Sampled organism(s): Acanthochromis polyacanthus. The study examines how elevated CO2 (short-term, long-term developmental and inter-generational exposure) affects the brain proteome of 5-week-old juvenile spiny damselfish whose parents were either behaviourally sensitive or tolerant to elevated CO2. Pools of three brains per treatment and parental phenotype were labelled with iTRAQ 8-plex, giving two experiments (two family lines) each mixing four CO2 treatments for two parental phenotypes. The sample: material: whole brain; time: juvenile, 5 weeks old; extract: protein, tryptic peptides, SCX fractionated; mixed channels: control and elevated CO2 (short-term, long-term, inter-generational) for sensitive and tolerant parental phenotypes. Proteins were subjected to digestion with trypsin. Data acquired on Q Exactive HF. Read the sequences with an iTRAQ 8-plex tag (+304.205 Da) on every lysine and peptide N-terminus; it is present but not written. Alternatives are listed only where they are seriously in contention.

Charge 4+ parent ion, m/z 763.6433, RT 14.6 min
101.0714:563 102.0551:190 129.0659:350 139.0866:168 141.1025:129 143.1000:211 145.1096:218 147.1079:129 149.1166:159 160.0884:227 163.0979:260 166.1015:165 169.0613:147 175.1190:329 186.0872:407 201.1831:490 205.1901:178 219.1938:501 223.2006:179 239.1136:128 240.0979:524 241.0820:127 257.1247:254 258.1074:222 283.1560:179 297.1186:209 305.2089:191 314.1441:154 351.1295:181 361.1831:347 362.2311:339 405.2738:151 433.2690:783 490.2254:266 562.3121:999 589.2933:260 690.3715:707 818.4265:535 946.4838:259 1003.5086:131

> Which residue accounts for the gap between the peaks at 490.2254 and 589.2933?
For a gap of 99.0679, the match is valine (V), with residue mass 99.0684.

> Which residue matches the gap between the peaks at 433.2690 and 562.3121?
The step is 129.0431; glutamate (E) has residue mass 129.0426 and matches it.

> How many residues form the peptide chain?
23 residues.

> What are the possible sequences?
GAEQQQGQEASGQAEQVKVEGER
P(correct): 99%
Other contenders: none found

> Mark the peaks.
175.1190 (y1); 361.1831 (y3); 490.2254 (y4); 589.2933 (y5); 362.2311 (b1); 433.2690 (b2); 562.3121 (b3); 690.3715 (b4); 818.4265 (b5); 946.4838 (b6); 1003.5086 (b7); 405.2738 (a2); 186.0872 (internal-QG); 240.0979 (internal-EQ-H2O); 257.1247 (internal-QQ); 258.1074 (internal-EQ); 314.1441 (internal-QQG); 101.0714 (imm. Q); 102.0551 (imm. E)

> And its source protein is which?
Heteroous nuclear ribonucleoprotein U like 1 (A0A3Q1F379), residues 99 to 121.

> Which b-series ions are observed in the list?
b1, b2, b3, b4, b5, b6 and b7.